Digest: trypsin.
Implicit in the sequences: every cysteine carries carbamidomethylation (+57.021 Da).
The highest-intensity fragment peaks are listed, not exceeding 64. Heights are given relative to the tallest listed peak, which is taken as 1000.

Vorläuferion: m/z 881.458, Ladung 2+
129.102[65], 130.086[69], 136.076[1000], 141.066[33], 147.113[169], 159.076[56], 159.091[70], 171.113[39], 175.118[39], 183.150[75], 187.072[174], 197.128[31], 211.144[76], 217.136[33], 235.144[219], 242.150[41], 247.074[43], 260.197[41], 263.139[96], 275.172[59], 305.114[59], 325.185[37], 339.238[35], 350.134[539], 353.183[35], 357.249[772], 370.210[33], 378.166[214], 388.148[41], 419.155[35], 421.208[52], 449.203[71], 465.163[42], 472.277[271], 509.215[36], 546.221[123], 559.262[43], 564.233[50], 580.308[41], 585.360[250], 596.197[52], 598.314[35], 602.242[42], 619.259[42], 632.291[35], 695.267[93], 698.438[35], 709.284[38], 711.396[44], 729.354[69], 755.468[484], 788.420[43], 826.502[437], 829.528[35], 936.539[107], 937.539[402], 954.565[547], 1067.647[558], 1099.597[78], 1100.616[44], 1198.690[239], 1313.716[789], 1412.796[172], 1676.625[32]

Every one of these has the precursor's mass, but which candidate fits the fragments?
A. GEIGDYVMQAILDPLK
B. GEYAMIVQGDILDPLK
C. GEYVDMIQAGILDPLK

Best fit: C
Matched b and y ion counts: 8 for A, 10 for B and 19 for C.

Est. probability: 0.99
Marked peaks: 136.076 (Imm-Y) | 1313.716 (y12) | 357.249 (y3) | 1067.647 (y10) | 954.565 (y9) | 350.134 (b3) | 755.468 (y7) | 826.502 (y8) | 937.539 (y9-NH3) | 472.277 (y4) | 585.360 (y5) | 1198.690 (y11) | 235.144 (internal-YV-CO) | 378.166 (internal-YVD) | 187.072 (b2) | 1412.796 (y13) | 147.113 (y1) | 546.221 (b5-H2O) | 936.539 (y9-H2O) | 263.139 (internal-YV) | 695.267 (b6) | 211.144 (internal-PL) | 183.150 (internal-PL-CO) | 449.203 (b4) | 130.086 (y1-NH3) | 129.102 (y1-H2O) | 159.076 (a2) | 421.208 (a4) | 564.233 (b5) | 788.420 (y14^2+) | 247.074 (internal-DM) | 242.150 (internal-IQ) | 260.197 (y2) | 171.113 (internal-GI) | 339.238 (y3-H2O) | 698.438 (y6) | 370.210 (internal-IQAG)